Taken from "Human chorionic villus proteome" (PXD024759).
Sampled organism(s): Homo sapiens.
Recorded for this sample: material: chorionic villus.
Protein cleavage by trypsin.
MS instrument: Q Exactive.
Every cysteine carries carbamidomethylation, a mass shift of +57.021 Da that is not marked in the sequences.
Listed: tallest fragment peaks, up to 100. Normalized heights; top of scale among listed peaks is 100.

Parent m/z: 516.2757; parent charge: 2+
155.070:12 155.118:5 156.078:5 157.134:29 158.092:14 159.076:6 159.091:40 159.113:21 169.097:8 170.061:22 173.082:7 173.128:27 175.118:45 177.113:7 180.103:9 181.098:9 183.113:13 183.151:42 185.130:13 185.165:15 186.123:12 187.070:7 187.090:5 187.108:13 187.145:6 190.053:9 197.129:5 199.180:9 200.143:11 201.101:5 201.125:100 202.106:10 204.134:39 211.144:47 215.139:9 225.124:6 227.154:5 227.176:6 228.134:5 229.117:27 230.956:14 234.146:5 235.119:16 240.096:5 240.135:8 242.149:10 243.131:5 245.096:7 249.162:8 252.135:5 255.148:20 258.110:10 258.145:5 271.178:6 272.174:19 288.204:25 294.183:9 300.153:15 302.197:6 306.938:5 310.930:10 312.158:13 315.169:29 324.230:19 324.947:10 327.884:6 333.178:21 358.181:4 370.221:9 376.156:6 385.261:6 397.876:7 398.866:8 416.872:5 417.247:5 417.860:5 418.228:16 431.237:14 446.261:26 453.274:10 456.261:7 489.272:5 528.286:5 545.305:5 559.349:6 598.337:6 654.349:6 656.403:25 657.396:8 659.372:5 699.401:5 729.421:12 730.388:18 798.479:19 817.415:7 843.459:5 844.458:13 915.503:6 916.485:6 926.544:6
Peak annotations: 204.134 [y2], 333.178 [y3], 446.261 [y4], 559.349 [y5], 656.403 [y6], 229.117 [b2], 376.156 [b3], 186.123 [y2-H2O], 187.108 [y2-NH3], 315.169 [y3-H2O], 312.158 [b3-CH4SO], 201.125 [a2], 324.230 [internal PLL], 358.181 [internal LM(+15.99)P], 453.274 [internal PLLE]
Assignment: DLM(+15.99)PLLEGK
Reliability: very high
Mods: oxidation on M3; Chemical formula: C45H78N10O15S; Error: -0.0 ppm; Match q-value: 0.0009; Protein's organism: Homo sapiens; Neutral mass: 1030.537 Da; Order not shown by the fragments: D1-L2, G8-K9